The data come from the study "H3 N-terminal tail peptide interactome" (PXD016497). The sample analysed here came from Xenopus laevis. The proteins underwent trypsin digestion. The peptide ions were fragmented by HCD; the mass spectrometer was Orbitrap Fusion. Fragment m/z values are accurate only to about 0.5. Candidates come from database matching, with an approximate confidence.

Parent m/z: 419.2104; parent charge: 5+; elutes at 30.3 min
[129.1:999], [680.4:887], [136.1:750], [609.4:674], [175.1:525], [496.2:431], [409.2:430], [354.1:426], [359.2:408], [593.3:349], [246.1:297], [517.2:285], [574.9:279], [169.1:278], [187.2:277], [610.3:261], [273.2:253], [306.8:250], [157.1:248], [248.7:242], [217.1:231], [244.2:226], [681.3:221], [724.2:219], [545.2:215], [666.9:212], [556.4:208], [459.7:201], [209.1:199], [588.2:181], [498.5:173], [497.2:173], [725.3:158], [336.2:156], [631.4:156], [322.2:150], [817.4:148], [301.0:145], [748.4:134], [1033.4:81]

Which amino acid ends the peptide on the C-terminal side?
Arginine [R].

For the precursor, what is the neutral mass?
2091.016 Da; that is (m/z − 1.00728) times 5.

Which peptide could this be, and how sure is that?
SGVTDHYALDDTHALHLAR 0.99

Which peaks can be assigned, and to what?
imm. Y: 136.1
y1-H2O: 157.1
y1: 175.1
b3: 244.2
y2: 246.1
y4++: 248.7
y3: 359.2
y7++: 409.2
y8++: 459.7
y4: 496.2
y4 isotope: 497.2
y9++: 517.2
y14+++: 545.2
y10++: 574.9
b11++: 588.2
y5: 609.4
y5 isotope: 610.3
y11++: 631.4
y12++: 666.9
y6: 680.4
y6 isotope: 681.3
y13++: 748.4
y7 or y14++: 817.4
y9: 1033.4

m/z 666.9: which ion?
The signal at m/z 666.9 corresponds to y12++, namely the last 12 residues (ALDDTHALHLAR), charge 2+.